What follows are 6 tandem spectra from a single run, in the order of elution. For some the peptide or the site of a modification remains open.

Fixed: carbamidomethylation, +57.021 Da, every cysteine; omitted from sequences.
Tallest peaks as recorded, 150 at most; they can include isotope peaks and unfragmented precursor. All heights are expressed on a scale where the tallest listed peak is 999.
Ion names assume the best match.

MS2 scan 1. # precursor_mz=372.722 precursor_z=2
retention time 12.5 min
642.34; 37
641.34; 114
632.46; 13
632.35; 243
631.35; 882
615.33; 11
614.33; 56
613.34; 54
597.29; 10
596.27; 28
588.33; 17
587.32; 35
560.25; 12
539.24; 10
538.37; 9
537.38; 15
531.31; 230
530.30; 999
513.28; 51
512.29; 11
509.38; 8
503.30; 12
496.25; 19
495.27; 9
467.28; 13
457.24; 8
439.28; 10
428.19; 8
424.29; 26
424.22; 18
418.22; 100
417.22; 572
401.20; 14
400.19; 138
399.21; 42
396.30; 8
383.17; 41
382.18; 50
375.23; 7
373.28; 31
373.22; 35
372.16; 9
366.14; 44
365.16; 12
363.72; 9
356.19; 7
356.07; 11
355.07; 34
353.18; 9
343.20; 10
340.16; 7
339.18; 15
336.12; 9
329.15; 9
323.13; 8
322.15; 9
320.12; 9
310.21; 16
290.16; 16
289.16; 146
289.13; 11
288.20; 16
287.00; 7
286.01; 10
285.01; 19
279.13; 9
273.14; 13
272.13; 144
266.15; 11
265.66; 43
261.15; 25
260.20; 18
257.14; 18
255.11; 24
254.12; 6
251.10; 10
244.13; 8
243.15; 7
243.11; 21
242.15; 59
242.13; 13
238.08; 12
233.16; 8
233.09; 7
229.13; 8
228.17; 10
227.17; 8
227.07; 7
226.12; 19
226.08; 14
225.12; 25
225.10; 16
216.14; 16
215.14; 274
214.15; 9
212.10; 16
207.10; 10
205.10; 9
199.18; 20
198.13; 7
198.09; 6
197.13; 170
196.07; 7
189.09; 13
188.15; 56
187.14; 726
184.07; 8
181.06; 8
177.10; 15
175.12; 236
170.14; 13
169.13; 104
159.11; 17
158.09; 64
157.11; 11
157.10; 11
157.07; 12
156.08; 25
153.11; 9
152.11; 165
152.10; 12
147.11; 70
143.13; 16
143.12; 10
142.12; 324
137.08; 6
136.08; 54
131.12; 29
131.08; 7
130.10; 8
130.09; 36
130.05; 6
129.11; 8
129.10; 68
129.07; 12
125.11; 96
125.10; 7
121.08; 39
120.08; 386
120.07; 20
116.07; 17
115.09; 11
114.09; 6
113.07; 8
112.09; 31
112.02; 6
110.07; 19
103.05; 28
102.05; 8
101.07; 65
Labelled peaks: none made
Suggested sequence: no reliable match

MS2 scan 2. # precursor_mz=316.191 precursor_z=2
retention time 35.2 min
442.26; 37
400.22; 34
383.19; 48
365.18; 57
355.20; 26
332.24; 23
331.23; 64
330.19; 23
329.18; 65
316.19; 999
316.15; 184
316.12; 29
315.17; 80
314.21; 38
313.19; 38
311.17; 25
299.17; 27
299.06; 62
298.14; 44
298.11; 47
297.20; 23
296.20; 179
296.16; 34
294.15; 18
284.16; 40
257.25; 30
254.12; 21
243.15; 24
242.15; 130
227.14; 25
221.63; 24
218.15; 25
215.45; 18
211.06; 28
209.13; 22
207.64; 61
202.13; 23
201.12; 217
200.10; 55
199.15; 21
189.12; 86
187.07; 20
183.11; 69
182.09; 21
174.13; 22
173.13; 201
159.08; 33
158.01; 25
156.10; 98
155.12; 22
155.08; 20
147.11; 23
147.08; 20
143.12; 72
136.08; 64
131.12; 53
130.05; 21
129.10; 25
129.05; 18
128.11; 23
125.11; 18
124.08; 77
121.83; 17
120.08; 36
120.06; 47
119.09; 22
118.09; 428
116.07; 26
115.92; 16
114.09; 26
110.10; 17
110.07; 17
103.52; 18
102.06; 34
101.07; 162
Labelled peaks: none made
Suggested sequence: not identified

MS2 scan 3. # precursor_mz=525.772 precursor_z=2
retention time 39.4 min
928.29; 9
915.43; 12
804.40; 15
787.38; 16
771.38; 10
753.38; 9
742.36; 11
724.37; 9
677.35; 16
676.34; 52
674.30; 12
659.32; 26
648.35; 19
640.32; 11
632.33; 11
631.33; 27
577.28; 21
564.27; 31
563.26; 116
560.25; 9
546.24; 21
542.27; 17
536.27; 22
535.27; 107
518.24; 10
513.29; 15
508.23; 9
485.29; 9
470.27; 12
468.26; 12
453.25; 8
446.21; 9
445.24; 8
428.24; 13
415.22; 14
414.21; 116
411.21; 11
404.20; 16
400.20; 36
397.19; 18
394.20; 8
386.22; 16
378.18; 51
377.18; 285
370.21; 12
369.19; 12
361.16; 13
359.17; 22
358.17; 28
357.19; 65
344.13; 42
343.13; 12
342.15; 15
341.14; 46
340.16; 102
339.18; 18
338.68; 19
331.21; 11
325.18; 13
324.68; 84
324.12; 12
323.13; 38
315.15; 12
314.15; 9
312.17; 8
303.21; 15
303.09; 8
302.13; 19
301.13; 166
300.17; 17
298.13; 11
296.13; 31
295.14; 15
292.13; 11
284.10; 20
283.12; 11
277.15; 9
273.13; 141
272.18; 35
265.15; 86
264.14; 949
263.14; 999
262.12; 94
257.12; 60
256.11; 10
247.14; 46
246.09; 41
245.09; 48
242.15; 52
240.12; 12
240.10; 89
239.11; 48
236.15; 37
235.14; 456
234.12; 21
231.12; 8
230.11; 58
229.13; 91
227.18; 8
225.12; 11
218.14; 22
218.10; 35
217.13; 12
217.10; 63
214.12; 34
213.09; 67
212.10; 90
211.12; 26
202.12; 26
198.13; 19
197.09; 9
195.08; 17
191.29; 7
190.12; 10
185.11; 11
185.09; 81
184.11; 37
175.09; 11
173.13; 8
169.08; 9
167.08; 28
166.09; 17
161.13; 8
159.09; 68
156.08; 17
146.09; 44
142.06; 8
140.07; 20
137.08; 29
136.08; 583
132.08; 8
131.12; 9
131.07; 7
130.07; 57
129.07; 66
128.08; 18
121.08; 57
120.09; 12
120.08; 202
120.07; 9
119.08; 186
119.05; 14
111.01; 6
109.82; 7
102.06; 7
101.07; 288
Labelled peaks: none made
Suggested sequence: unknown

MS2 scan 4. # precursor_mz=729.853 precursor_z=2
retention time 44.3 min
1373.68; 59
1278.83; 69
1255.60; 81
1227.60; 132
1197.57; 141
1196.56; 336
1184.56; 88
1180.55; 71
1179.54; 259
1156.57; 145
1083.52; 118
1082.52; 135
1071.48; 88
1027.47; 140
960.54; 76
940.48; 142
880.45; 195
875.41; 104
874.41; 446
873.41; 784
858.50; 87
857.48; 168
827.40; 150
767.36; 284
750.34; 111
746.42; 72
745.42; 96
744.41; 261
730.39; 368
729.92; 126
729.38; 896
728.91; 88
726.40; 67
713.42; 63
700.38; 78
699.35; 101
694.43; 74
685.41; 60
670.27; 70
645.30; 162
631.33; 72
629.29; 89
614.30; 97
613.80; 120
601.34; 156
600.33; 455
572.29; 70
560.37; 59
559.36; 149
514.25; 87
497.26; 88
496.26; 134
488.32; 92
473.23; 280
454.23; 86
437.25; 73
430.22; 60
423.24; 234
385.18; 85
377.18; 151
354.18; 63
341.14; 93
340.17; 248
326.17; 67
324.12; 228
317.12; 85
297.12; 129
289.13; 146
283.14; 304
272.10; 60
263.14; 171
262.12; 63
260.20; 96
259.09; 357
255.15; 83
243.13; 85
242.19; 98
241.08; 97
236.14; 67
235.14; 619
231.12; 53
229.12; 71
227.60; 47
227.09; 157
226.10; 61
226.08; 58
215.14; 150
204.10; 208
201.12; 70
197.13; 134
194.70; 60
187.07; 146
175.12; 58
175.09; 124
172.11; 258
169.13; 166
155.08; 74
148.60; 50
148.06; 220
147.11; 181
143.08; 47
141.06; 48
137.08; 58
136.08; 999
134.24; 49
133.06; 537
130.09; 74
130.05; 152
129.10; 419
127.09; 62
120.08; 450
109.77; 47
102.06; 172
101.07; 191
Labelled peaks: none made
Suggested sequence: unidentified
Some peaks fit a peptide that may have been co-isolated: MIREDIDPGQAFIKVPVEE (3+), giving 148.06 y1+, 473.23 y4+, 572.29 y5+, 645.30 b5+, 873.41 b7+, 960.54 y8+

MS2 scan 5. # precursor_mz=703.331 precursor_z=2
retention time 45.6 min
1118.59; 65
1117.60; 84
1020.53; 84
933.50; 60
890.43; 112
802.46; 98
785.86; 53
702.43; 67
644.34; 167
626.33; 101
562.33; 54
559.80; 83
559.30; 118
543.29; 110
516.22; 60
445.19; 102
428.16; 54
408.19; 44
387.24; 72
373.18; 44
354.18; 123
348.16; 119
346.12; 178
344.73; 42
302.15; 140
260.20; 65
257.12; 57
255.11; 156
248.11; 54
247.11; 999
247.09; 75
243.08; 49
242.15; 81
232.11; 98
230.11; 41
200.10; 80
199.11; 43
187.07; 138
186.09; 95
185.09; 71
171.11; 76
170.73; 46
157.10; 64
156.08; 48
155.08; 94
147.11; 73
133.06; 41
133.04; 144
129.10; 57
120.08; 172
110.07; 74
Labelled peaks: none made
Suggested sequence: unknown

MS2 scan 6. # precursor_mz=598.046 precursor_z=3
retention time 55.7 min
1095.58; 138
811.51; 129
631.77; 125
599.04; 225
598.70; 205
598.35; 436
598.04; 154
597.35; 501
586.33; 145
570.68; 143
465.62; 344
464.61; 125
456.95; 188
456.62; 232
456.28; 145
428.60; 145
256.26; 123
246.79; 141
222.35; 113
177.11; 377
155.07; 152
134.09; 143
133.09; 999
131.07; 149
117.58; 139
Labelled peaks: none made
Suggested sequence: unassigned

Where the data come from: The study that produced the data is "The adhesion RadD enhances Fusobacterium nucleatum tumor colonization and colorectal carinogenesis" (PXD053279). The biological material was derived from Homo sapiens. Conditions of this sample: strain: HCT116 (prey membrane proteins); material: streptavidin pull-down eluate; genotype: radD deletion F. nucleatum bait; treatment: bait: biotinylated F. nucleatum membrane proteins. Digestion: trypsin. The spectra come from Q Exactive HF, and fragmentation was by HCD.